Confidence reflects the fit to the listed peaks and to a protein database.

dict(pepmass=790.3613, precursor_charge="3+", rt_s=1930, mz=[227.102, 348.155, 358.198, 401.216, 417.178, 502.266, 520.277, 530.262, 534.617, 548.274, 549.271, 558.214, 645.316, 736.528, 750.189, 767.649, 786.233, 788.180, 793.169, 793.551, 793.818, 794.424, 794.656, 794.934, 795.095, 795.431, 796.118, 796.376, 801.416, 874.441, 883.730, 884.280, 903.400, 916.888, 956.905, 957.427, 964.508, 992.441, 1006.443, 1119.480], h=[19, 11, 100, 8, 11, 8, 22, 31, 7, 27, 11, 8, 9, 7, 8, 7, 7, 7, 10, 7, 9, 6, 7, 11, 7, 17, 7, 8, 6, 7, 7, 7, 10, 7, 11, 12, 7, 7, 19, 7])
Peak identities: 227.10 [PE internal], 348.16 [b3+], 358.20 [y3+], 401.22 [y7++], 417.18 [b4-H2O+], 520.28 [a5+], 530.26 [b5-H2O+], 548.27 [b5+], 645.32 [b6+], 956.91 [b17++], 964.51 [y8+], 1006.44 [b18++], 1119.48 [b20++]
ID: FAESLPSDEEGENYSKEVPEI - very likely
Formula: C103H153N23O41 | Error: +1.1 ppm | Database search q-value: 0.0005 | Protein: Proenkephalin-A (Penk, P22005) | Taxon: Mus musculus | Residues the ladder does not order: F1-E3, S4-L5, S7-N13, S15-E17, P19-E20

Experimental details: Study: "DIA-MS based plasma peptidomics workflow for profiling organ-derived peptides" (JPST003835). Organism(s): Mus musculus. Measurement was carried out with no protease digestion. What were the spectra measured on? timsTOF HT.